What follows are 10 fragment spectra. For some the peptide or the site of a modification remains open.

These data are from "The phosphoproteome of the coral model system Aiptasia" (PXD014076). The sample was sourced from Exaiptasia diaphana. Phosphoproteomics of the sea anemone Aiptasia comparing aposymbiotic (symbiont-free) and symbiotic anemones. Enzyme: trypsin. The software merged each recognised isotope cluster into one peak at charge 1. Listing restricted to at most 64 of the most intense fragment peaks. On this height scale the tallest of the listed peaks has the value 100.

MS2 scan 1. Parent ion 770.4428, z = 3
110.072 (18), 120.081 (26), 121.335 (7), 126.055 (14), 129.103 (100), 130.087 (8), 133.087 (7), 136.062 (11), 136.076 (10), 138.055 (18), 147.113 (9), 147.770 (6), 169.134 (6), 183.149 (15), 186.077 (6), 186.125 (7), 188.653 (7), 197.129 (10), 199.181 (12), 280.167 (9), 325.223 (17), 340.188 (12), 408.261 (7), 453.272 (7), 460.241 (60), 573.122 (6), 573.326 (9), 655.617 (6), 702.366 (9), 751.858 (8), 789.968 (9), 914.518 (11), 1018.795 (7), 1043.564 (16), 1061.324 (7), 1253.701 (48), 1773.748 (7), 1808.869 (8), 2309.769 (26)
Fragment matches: y1 147.11, y4 460.24, y5 573.33, y6 702.37, y8 914.52, y9 1043.56, y11 1253.70, y1-H2O 129.10, y1-NH3 130.09, b3-H2O^2 169.13, a2 199.18, internal PVK 325.22, internal PIE 340.19, internal PIEL 453.27
Ranked matches:
- LLKS(ph)PIPVKPIELVELPSEK 0.90
Monoisotopic mass: 2308.3059 Da; Bonds covered: 7 of 19; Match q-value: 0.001; Species: Exaiptasia diaphana

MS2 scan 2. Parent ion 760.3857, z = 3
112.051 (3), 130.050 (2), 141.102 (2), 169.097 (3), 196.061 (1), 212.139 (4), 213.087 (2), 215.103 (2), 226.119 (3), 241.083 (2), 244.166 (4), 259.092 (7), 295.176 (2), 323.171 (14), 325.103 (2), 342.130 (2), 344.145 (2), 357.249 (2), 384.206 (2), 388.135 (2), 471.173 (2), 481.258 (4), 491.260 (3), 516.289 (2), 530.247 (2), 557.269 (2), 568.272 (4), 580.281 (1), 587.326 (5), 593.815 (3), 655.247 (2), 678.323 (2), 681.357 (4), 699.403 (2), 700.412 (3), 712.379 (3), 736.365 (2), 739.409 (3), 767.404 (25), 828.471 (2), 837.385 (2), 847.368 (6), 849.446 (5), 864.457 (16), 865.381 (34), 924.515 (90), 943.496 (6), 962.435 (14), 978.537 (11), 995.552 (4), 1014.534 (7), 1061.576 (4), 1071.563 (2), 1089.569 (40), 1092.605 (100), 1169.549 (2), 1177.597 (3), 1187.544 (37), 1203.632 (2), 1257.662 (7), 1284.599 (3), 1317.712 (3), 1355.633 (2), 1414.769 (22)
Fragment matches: y2 244.17, y3 357.25, y6 699.40, y8 924.52, y9 995.55, y10 1092.61, y12 1317.71, y13 1414.77, b5 655.25, b7 865.38, b8 962.44, b9^2 530.25, b10 1187.54, b11 1284.60, b12 1355.63, b12^2 678.32, y11-NH3 1203.63, b5-H3PO4 557.27, b7-H3PO4 767.40, b7-H2O 847.37, b7-H3PO4^2 384.21, b8-H3PO4 864.46, b9-H3PO4^2 481.26, b10-H3PO4 1089.57, b11-H3PO4^2 593.82, b12-H3PO4 1257.66, a7 837.39, internal PA-CO 141.10, internal PA 169.10, internal VD 215.10, internal PQ 226.12, internal PPQ 323.17, internal PPQPA 491.26, internal PQQVD 568.27, internal PQQVDL 681.36
Ranked matches:
- S(ph)ETTRPLPPQPAPQQVDLPK 0.85
- SET(ph)TRPLPPQPAPQQVDLPK 0.05
These differ only in where the modification sits.
Monoisotopic mass: 2278.1359 Da; Bonds covered: 10 of 19; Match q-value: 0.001; Species: Exaiptasia diaphana

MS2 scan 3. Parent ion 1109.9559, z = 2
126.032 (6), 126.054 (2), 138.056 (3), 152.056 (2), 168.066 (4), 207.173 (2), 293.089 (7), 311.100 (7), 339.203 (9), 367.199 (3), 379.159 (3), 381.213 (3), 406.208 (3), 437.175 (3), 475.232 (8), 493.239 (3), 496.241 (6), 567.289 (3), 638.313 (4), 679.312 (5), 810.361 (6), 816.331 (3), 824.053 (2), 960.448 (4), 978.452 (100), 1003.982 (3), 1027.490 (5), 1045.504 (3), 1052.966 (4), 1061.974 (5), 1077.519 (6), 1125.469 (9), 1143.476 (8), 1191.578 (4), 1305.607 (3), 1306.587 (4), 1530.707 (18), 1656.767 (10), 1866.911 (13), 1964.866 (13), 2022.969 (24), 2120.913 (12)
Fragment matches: y3 381.21, y4 496.24, y6 638.31, y8 810.36, y10 978.45, y11 1077.52, y13 1305.61, y15 1530.71, y19 1964.87, y10-H2O 960.45, y17-H3PO4 1656.77, y19-H3PO4 1866.91, b4-H3PO4 367.20, b8-H3PO4 816.33, b11-H3PO4 1143.48
Ranked matches:
- SS(ph)PIGS(ph)PQNNVPAGDAADFSK 0.55
- S(ph)SPIGS(ph)PQNNVPAGDAADFSK 0.45
These differ only in where the modification sits.
Species: Exaiptasia diaphana

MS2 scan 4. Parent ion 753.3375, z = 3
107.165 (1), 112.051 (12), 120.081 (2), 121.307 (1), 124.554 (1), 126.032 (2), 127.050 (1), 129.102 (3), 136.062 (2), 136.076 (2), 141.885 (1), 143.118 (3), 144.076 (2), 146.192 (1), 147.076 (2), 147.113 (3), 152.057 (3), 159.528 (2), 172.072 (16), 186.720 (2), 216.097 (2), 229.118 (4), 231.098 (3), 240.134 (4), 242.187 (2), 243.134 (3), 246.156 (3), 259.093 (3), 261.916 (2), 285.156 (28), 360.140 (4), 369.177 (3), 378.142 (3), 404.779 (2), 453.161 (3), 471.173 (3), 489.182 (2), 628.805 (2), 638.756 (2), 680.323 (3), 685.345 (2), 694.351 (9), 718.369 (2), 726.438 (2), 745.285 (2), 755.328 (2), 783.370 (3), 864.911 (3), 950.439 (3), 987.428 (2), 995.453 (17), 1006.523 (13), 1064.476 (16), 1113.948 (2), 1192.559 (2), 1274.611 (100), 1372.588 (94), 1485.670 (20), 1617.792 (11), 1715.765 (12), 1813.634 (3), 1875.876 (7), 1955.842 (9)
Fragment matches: y2 246.16, y7 783.37, y9 995.45, y12 1372.59, y13 1485.67, y15 1715.77, y17^2 987.43, b2 172.07, b3 285.16, y10-H3PO4 1064.48, y12-H3PO4 1274.61, y13-H3PO4^2 694.35, y15-H3PO4 1617.79, y17-H3PO4 1875.88, y17-H2O 1955.84, b7-H2O 755.33, a2 144.08, internal ET 231.10, internal LE 243.13, internal EE 259.09, internal EET 360.14, internal PLS(ph) 378.14, internal EETE 489.18
Ranked matches:
- NGLEETEIPLS(ph)PDHAAEEAR 0.90
Monoisotopic mass: 2256.9900 Da; Bonds covered: 8 of 19; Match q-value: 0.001

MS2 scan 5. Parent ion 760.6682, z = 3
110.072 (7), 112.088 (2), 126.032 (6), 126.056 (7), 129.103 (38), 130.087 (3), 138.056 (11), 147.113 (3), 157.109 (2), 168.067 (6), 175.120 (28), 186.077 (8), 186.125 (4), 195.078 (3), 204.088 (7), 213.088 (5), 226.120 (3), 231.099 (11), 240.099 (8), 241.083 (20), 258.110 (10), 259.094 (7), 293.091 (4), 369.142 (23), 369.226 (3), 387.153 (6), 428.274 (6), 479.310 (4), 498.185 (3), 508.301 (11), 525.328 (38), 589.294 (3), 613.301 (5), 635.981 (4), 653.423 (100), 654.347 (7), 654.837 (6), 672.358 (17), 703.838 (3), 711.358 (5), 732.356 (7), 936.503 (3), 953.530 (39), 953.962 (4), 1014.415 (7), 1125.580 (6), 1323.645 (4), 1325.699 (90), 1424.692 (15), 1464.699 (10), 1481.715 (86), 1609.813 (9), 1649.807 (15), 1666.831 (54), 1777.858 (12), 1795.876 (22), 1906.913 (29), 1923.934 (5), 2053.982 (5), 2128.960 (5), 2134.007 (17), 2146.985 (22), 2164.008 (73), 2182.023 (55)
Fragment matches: y1 175.12, y3 428.27, y4 525.33, y5 653.42, y8 953.53, y10 1125.58, b2 259.09, b3 387.15, y1-H2O 157.11, y4-NH3 508.30, y8-NH3 936.50, y12-H2O 1323.65, y13-H3PO4 1424.69, y14-H3PO4 1481.72, y15-H3PO4 1609.81, y16-H3PO4 1666.83, y17-H3PO4 1795.88, y18-H3PO4 1923.93, b2-H2O 241.08, b3-H2O 369.14, b4-H2O 498.19, a2 231.10, internal GK 186.13, internal EQ-H2O 240.10, internal EQ 258.11, internal KPPR 479.31, immonium R-NH3 112.09
Ranked matches:
- EEQEGKGT(ph)ESGDNADKPPRR 0.60
- EEQEGKGTES(ph)GDNADKPPRR 0.40
These differ only in where the modification sits.
Species: Exaiptasia diaphana

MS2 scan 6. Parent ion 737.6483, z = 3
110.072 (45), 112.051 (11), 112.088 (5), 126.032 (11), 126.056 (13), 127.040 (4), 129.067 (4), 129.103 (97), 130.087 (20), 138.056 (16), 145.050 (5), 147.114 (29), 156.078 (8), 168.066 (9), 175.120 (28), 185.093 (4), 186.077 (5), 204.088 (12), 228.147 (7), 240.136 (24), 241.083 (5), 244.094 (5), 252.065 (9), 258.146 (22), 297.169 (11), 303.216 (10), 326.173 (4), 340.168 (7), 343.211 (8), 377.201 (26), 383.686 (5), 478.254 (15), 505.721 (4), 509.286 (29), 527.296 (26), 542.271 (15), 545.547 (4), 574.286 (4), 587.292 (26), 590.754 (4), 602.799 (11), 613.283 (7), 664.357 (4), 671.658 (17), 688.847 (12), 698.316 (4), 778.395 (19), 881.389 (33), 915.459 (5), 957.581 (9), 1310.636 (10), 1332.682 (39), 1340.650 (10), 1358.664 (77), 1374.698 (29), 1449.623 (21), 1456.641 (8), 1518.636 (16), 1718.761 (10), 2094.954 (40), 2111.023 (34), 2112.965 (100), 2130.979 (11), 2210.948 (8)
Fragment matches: y1 147.11, y3 377.20, y4 478.25, y6 664.36, y7 778.40, y8 915.46, b2 228.15, y1-H2O 129.10, y1-NH3 130.09, y2-H2O 258.15, b3-H3PO4 297.17, b6-H3PO4 542.27, b7-H3PO4^2 340.17, b8-H3PO4^2 383.69, b9-H3PO4 881.39, b10-H3PO4^2 505.72, b14-H3PO4 1449.62, precursor 2210.95, immonium H 110.07, immonium R-NH3 112.09
Ranked matches:
- RAS(ph)TGSHSDETSHNSVTTEK 0.50
- RASTGS(ph)HSDETSHNSVTTEK 0.35
- RAST(ph)GSHSDETSHNSVTTEK 0.10
These differ only in where the modification sits.
Species: Exaiptasia diaphana

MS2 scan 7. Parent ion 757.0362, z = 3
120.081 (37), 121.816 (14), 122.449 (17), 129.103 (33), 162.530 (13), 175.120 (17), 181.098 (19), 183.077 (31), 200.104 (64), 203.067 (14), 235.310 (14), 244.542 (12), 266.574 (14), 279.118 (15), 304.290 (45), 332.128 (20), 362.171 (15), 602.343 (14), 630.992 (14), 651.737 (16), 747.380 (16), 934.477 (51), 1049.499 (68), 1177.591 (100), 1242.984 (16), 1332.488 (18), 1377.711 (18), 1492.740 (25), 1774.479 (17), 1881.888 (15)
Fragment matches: y1 175.12, y7 934.48, y8 1049.50, y9 1177.59, y11 1377.71, y12 1492.74, b2 200.10, b2-NH3 183.08, internal DS 203.07, internal MF 279.12, internal AEM 332.13, internal FVD 362.17, immonium F 120.08
Ranked matches:
- AQAEMFVDSIKDFQNELQR 0.90
Monoisotopic mass: 2268.0845 Da; Bonds covered: 7 of 18; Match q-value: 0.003; Species: Exaiptasia diaphana

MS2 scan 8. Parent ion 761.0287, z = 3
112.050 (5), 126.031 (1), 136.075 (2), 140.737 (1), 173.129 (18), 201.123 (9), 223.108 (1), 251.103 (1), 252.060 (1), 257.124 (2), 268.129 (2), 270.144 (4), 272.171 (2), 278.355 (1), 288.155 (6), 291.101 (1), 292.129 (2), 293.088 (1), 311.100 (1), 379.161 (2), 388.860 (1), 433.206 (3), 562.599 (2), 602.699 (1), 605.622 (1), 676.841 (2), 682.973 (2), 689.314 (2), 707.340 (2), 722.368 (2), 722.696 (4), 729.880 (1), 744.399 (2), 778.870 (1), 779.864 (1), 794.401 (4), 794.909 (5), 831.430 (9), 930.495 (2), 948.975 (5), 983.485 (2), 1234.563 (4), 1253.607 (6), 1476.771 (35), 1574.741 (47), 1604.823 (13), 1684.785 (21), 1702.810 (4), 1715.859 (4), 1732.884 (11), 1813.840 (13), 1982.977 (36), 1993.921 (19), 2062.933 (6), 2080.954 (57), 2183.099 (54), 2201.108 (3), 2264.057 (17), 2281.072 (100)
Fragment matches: y2 272.17, y7 744.40, y8 831.43, y9 930.50, y11 1234.56, y14 1574.74, y15 1702.81, y17 1993.92, y18 2080.95, b2 201.12, b3 288.16, b6 707.34, y14-H3PO4 1476.77, y14-H2O^2 778.87, y15-H3PO4 1604.82, y15-H2O 1684.79, y16-H3PO4 1732.88, y16-NH3 1813.84, y18-H3PO4 1982.98, y18-H2O 2062.93, b3-H2O 270.14, b4-H2O 433.21, b11-H3PO4 1253.61, b12-H3PO4^2 676.84, a2 173.13, precursor 2281.07, internal SY-CO 223.11, internal SY 251.10, internal QQ 257.12, internal YQ 292.13, internal SYQ 379.16, immonium Y 136.08
Ranked matches:
- SLSYQQPSRHS(ph)VSGSNTLPR 0.85
- SLSYQQPS(ph)RHSVSGSNTLPR 0.10
These differ only in where the modification sits.
Monoisotopic mass: 2280.0648 Da; Bonds covered: 9 of 19; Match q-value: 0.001

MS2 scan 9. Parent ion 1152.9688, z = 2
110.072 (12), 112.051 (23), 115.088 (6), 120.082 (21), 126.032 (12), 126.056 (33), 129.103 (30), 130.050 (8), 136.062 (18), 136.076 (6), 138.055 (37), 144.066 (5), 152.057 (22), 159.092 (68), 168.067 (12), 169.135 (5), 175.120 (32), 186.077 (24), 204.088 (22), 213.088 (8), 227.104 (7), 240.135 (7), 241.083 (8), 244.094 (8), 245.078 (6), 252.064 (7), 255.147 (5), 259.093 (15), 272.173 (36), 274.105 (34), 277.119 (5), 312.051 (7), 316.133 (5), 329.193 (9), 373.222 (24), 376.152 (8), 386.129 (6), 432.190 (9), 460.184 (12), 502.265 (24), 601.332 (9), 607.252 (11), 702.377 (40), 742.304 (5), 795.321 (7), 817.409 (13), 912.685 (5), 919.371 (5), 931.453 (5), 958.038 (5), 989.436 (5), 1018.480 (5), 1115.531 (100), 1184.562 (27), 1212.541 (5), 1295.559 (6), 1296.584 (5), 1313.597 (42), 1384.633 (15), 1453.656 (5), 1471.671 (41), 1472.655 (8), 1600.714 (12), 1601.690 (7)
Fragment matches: y1 175.12, y2 272.17, y3 373.22, y4 502.27, y5 601.33, y6 702.38, y7 817.41, y8 931.45, y9 1018.48, y10 1115.53, b3 274.11, b4 460.18, b5 607.25, y2-NH3 255.15, y11-H3PO4 1184.56, y12-H3PO4 1313.60, y13-H3PO4 1384.63, y14-H3PO4 1471.67, y15-H3PO4 1600.71, a4 432.19, internal FE 277.12, internal EW 316.13, immonium F 120.08, immonium W 159.09
Ranked matches:
- SGEWFESAES(ph)PSNDTVETPR 0.99
Monoisotopic mass: 2303.9220 Da; Bonds covered: 13 of 19; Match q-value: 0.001

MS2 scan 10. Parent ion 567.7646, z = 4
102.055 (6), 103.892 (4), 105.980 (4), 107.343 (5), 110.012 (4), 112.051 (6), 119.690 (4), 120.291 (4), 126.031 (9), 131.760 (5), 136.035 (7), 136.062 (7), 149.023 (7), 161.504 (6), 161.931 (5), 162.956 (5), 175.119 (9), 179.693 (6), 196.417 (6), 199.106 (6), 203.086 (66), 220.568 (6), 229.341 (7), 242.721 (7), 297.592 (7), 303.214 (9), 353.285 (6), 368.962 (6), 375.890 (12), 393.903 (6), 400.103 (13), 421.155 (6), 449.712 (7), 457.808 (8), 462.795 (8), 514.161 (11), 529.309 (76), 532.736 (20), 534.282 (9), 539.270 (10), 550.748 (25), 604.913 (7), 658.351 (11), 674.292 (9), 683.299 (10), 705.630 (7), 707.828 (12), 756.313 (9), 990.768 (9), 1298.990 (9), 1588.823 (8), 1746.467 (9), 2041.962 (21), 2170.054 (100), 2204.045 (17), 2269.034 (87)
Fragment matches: y1 175.12, y2 303.21, y4 529.31, y5 658.35, b7^2 449.71, b12^2 756.31, immonium E 102.06
Ranked matches:
- KPSRY(ph)VSYTDSM(ox)VEPEKR 0.40
- KPSRYVS(ph)YTDSM(ox)VEPEKR 0.25
- KPS(ph)RYVSYTDSM(ox)VEPEKR 0.15
- KPSRYVSY(ph)TDSM(ox)VEPEKR 0.05
- something unlisted 0.15
These differ only in where the modification sits.